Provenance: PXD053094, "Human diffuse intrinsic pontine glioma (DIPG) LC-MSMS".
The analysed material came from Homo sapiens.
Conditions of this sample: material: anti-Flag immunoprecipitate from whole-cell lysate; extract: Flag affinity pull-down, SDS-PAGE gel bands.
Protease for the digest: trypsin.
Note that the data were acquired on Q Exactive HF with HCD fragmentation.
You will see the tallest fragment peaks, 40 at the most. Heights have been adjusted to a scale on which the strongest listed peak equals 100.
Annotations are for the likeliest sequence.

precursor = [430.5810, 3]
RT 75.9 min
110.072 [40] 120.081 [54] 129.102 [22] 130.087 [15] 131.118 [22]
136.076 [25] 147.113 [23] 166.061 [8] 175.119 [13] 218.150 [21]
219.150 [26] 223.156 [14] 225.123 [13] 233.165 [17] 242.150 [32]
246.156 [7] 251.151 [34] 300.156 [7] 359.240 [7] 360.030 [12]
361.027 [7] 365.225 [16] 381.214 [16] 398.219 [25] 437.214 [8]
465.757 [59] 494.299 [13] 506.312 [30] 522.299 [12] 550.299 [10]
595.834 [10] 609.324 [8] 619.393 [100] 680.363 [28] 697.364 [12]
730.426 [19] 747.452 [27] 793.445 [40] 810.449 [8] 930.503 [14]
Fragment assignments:
147.113 → y1
218.150 → y2
381.214 → y3
494.299 → y4
609.324 → y5
680.363 → y6
793.445 → y7
930.503 → y8
465.757 → y8(2+)
522.299 → y9(2+)
595.834 → y10(2+)
129.102 → y1-H2O
130.087 → y1-NH3
219.150 → a2
223.156 → int. LH-CO
251.151 → int. LH
300.156 → int. LAD
398.219 → int. FLH
437.214 → int. HLAD
110.072 → imm. H
120.081 → imm. F
136.076 → imm. Y
Peptide matches:
* VFLHLADIYAK (almost certain)
Calculated mass: 1288.7180 Da
Precursor mass error: +2.5 ppm
From protein: Protein RRP5 homolog (PDCD11, Q14690)
Residues: 1693-1703
Order taken from the database: none